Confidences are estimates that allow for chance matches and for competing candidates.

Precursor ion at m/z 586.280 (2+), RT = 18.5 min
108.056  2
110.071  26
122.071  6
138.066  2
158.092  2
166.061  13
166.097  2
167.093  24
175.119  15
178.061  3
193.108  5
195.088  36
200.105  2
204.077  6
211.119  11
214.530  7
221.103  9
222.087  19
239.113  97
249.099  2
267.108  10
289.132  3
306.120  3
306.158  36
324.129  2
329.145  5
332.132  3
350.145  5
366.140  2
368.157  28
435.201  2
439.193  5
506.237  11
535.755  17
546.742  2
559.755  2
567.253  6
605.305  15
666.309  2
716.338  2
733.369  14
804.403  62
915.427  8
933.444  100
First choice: THEAQVAEMR 0.99
Molecular formula: C47H78N16O17S | Theoretical neutral mass: 1170.5452 Da | Share of listed intensity explained: 78% | Cleavages seen: 9 of 9 | Precursor neutral mass: 1170.545 Da
Peak annotations:
933.444 → y8
239.113 → b2
804.403 → y7
306.158 → y2
368.157 → b3
110.071 → H immonium
535.755 → y9^2
175.119 → y1
605.305 → y5
733.369 → y6
211.119 → a2
506.237 → y4
267.108 → internal HE
221.103 → b2-H2O
915.427 → y8-H2O
567.253 → b5
439.193 → b4
350.145 → b3-H2O
329.145 → internal EAQ
289.132 → y2-NH3
716.338 → y6-NH3
435.201 → y3
249.099 → internal HE-H2O
158.092 → y1-NH3

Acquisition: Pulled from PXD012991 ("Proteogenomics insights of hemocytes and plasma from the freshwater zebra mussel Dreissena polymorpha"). The sample comes from Dreissena polymorpha. Proteins were proteolysed with trypsin. Instrument of acquisition: Q Exactive.